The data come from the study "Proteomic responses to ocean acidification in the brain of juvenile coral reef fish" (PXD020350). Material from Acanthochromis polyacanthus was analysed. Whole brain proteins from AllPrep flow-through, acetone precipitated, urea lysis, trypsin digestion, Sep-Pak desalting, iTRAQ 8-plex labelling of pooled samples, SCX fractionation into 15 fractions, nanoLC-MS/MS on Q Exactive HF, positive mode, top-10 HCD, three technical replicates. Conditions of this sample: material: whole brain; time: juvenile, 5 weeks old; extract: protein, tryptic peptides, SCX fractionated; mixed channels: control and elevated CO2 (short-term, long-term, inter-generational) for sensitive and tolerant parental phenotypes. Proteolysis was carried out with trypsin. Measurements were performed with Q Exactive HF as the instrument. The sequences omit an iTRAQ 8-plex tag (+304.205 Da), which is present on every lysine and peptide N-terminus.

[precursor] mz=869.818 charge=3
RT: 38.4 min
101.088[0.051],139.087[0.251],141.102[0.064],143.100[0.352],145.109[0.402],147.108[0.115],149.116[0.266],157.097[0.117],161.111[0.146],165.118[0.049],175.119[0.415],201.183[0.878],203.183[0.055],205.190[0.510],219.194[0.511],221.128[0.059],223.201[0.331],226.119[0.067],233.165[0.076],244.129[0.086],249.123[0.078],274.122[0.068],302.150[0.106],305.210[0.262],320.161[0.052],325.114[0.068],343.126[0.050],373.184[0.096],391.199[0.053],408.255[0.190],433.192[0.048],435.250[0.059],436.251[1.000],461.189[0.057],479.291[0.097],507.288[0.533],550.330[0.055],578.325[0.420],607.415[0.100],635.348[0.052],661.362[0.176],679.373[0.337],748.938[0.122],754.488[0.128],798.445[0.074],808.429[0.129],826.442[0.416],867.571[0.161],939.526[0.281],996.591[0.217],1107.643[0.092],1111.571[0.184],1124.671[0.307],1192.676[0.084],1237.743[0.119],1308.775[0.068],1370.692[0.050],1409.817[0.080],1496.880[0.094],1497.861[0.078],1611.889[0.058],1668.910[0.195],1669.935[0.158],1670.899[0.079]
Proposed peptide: MAATFIGN[+0.9840]STAIQELFKR [99%]
Mods: deamidation on N8
Elemental formula: C103[13C]14H191N29[15N]2O33S
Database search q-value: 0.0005
Observed mass: 2606.432 Da
Matched peaks:
101.088[0.051] "?",139.087[0.251] "?",141.102[0.064] "?",143.100[0.352] "?",145.109[0.402] "?",147.108[0.115] "?",149.116[0.266] "?",157.097[0.117] "?",161.111[0.146] "?",165.118[0.049] "?",175.119[0.415] "y(1)",201.183[0.878] "?",203.183[0.055] "?",205.190[0.510] "?",219.194[0.511] "?",221.128[0.059] "internal TF-CO",223.201[0.331] "?",226.119[0.067] "internal AAT-H2O",233.165[0.076] "?",244.129[0.086] "internal AAT",249.123[0.078] "internal TF",274.122[0.068] "?",302.150[0.106] "internal ATF-H2O",305.210[0.262] "cleaved tag",320.161[0.052] "internal ATF",325.114[0.068] "?",343.126[0.050] "?",373.184[0.096] "?",391.199[0.053] "internal AATF",408.255[0.190] "a(1)",433.192[0.048] "?",435.250[0.059] "?",436.251[1.000] "b(1)",461.189[0.057] "?",479.291[0.097] "a(2)",507.288[0.533] "b(2)",550.330[0.055] "a(3)",578.325[0.420] "b(3)",607.415[0.100] "y(2)",635.348[0.052] "?",661.362[0.176] "b(4)-H2O",679.373[0.337] "b(4)",748.938[0.122] "y(10)^2",754.488[0.128] "y(3)",798.445[0.074] "a(5)",808.429[0.129] "b(5)-H2O",826.442[0.416] "b(5)",867.571[0.161] "y(4)",939.526[0.281] "b(6)",996.591[0.217] "?",1107.643[0.092] "y(6)-NH3",1111.571[0.184] "b(8)",1124.671[0.307] "y(6)",1192.676[0.084] "?",1237.743[0.119] "y(7)",1308.775[0.068] "y(8)",1370.692[0.050] "b(11)",1409.817[0.080] "y(9)",1496.880[0.094] "y(10)",1497.861[0.078] "?",1611.889[0.058] "y(11)",1668.910[0.195] "y(12)",1669.935[0.158] "?",1670.899[0.079] "?"